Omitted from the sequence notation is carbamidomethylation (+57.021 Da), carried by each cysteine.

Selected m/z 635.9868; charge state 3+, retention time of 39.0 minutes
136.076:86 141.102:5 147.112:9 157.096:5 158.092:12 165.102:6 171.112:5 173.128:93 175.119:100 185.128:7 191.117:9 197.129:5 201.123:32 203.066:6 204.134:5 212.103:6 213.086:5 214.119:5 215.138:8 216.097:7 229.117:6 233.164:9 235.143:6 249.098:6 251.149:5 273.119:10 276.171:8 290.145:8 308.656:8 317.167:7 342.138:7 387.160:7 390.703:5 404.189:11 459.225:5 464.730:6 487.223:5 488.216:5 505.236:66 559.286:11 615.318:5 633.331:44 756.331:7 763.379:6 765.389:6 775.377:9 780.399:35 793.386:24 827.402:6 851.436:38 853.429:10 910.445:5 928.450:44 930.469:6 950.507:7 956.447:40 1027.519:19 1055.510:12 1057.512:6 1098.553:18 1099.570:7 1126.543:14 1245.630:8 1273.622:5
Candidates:
  SLSDRFSYVAFKTNDR, 99%
Molecular formula: C84H128N24O27
Theoretical neutral mass: 1904.9381 Da
Error: +0.3 ppm
Backbone bonds with an ion: 11 of 15
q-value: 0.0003
Order taken from the database: S1-L2, S3-R5, F6-S7
Identified fragments:
136.076 → Y immonium
158.092 → y1-NH3+
171.112 → internal-VA
173.128 → a2+
175.119 → y1+
201.123 → b2+
203.066 → internal-SD
216.097 → internal-TN
273.119 → y2-NH3+
276.171 → internal-FK
290.145 → y2+
308.656 → y5-NH3++
317.167 → y5++
387.160 → y3-NH3+
390.703 → y6++
404.189 → y3+
487.223 → y4-H2O+
505.236 → y4+
559.286 → b5+
615.318 → y5-H2O+
633.331 → y5+
763.379 → y6-NH3+
765.389 → a7+
775.377 → b7-H2O+
780.399 → y6+
793.386 → b7+
851.436 → y7+
928.450 → a8+
950.507 → y8+
956.447 → b8+
1027.519 → a9+
1055.510 → b9+
1098.553 → a10+
1126.543 → b10+
1245.630 → a11+
1273.622 → b11+

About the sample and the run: The proteins were cleaved with trypsin. Fragmentation by HCD.